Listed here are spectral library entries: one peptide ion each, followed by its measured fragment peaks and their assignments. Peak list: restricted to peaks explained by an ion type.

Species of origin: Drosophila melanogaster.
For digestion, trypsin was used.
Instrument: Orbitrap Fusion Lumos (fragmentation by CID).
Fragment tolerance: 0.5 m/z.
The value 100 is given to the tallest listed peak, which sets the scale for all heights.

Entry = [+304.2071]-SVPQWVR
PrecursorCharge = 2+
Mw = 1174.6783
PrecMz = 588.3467
579.5=100.0 <parent-H2O++>
716.4=74.7 <b(4)+>
570.3=67.2 <b(3)-H2O+>
491.4=58.6 <b(2)+>
1001.6=50.2 <b(6)+>
685.4=49.5 <y(5)+>
902.6=33.9 <b(5)+>
392.3=29.1 <b(1)+>
784.5=16.7 <y(6)+>
473.3=15.6 <b(2)-H2O+>
443.3=14.2 <y(3)-NH3+>
175.2=11.7 <y(1)+>
668.3=9.4 <y(5)-NH3+>
460.3=9.2 <y(3)+>
560.4=8.9 <a(3)+>
717.6=8.0 <b(4)+ M+1>
463.4=7.9 <a(2)+>
257.2=6.9 <y(2)-NH3+>
//
Chance of being right: 95%